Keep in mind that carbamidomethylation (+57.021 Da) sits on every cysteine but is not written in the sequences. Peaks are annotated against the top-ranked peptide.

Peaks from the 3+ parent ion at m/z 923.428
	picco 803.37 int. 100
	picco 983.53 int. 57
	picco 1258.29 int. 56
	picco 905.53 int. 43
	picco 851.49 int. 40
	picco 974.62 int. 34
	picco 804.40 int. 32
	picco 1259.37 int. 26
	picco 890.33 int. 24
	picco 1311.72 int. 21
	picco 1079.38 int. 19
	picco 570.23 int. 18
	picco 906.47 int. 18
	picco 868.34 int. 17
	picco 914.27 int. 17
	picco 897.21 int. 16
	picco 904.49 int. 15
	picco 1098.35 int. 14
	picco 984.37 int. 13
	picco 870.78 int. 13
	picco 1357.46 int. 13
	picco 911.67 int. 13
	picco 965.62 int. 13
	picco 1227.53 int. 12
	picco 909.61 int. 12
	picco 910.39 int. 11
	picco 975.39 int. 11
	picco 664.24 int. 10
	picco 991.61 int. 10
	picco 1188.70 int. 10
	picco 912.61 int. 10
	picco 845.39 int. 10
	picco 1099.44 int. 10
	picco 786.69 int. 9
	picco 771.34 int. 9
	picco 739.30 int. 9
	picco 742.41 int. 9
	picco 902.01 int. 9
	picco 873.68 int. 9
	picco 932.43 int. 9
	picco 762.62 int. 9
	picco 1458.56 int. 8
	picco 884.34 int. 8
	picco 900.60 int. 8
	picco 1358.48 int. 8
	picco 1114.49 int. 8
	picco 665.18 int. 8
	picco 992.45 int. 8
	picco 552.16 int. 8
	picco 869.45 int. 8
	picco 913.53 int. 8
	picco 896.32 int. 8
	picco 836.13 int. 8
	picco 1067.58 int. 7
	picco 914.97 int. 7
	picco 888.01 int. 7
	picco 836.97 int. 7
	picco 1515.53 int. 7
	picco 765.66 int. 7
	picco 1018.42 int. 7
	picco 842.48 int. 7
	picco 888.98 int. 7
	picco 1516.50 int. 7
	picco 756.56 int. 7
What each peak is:
- 742.41: b6+
- 765.66: b14++
- 771.34: y13++
- 803.37: y7+
- 804.40: y7+ 13C
- 845.39: b15++ or y22+++
- 932.43: y8+
- 974.62: b17-H2O++
- 983.53: b17++
- 1067.58: b19++
- 1079.38: y9+
- 1114.49: b10+
- 1188.70: b21++
- 1227.53: b11+
- 1311.72: b23++
Top hit: AYHEQLSVGEITNSCFEPANQM[Oxidation]VK
Assignment confidence: 0.99
Modifications: oxidation on M22; Chemical formula: C118H182N32O41S2; Monoisotopic mass: 2767.2582 Da; Intensity explained: 35%; Backbone bonds with an ion: 10 of 23; Neutral mass: 2767.262 Da

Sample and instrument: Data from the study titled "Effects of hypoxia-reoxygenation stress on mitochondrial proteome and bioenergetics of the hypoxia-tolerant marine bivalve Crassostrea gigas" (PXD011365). Biological source: Magallana gigas. The sample: material: gill mitochondria; extract: phosphoprotein-enriched mitochondrial proteins. Cleavage enzyme: trypsin. Expect fragment mass errors of up to 0.5 m/z.